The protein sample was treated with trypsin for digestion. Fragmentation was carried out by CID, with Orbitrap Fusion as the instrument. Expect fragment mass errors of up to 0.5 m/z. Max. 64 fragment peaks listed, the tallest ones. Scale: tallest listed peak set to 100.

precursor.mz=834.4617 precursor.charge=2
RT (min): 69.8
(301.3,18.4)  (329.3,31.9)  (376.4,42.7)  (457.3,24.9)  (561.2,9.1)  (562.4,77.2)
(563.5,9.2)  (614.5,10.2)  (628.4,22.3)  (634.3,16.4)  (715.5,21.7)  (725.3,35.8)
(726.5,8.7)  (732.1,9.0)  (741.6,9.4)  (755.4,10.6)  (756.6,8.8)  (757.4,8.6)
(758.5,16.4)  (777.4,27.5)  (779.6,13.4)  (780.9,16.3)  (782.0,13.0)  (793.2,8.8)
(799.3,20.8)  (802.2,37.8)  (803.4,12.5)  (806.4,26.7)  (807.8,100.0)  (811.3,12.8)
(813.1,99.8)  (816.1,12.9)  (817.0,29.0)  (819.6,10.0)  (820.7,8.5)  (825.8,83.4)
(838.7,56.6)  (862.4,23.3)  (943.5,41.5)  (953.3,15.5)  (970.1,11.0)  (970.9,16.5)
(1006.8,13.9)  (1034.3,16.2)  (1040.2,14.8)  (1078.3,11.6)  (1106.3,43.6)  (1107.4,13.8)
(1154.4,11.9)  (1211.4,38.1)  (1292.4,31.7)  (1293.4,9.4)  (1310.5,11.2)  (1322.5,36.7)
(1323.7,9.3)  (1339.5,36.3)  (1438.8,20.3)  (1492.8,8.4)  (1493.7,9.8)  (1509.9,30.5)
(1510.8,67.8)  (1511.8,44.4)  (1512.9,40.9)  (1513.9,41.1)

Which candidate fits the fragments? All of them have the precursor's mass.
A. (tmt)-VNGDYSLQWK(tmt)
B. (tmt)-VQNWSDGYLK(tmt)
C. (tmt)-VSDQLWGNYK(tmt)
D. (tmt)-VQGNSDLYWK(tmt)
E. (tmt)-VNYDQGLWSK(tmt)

D
Series b and y, matched ions: 7 for A, 7 for B, 4 for C, 16 for D and 5 for E.

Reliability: 99%
What each peak is: 376.4 y1 +K(tmt); 562.4 y2 +W; 725.3 y3 +Y; 838.7 y4 +L; 953.3 y5 +D; 1154.4 y7 +NS; 1211.4 y8 +G; 1339.5 y9 +Q; 329.3 b1 +(tmt)-V; 457.3 b2 +Q; 628.4 b4 +GN; 715.5 b5 +S; 943.5 b7 +DL; 1106.3 b8 +Y; 1292.4 b9 +W; 301.3 a1; 825.8 parent-H2O++; 563.5 y2 iso1; 726.5 y3 iso1; 1107.4 b8 iso1; 1293.4 b9 iso1